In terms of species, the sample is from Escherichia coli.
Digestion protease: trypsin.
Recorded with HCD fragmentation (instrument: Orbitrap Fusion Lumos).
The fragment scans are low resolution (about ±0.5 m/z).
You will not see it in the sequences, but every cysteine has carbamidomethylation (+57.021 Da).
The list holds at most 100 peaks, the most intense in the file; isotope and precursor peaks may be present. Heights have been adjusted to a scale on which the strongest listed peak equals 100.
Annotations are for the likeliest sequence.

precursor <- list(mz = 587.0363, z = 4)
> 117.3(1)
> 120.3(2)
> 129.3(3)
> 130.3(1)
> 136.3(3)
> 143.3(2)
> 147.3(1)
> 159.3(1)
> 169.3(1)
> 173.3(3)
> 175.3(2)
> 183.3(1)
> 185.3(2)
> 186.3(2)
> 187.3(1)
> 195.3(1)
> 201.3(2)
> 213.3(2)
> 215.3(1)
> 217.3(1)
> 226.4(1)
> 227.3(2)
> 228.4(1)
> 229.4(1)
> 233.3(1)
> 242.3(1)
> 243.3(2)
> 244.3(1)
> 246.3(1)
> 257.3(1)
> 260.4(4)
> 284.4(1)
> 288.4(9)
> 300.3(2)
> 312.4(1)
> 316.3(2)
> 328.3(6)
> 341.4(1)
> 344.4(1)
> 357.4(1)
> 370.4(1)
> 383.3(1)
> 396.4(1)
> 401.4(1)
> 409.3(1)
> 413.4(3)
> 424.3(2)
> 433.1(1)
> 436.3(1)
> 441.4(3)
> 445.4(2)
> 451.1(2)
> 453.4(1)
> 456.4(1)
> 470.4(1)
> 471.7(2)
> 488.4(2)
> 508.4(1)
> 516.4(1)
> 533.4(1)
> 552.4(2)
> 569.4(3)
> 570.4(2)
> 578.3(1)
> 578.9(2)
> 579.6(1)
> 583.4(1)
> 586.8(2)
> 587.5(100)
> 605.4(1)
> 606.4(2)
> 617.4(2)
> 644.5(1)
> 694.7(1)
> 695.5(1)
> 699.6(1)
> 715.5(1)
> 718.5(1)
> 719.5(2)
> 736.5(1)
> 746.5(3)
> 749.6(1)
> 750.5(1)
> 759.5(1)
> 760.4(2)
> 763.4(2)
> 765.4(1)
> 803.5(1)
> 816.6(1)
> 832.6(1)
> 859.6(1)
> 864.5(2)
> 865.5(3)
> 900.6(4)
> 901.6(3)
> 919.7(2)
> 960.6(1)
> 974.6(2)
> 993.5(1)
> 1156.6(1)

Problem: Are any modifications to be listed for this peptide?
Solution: Nope.

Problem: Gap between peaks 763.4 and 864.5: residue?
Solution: Gap of 101.1 observed, consistent with residue mass 101.0 for threonine (T).

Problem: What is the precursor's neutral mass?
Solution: 2344.116 Da, where the mass equals 4 times (m/z − 1.00728).

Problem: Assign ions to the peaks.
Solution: 147.3 y1, 578.3 y5, 763.4 y7, 864.5 y8, 993.5 y9, 1156.6 y10, 578.9 y10++, 644.5 y11++, 694.7 y12++, 759.5 y13++, 865.5 y15++, 260.4 b2, 715.5 b6, 136.3 Y immonium

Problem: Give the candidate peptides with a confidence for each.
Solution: VCLDKVIETMYETGKDMNAK - 0.99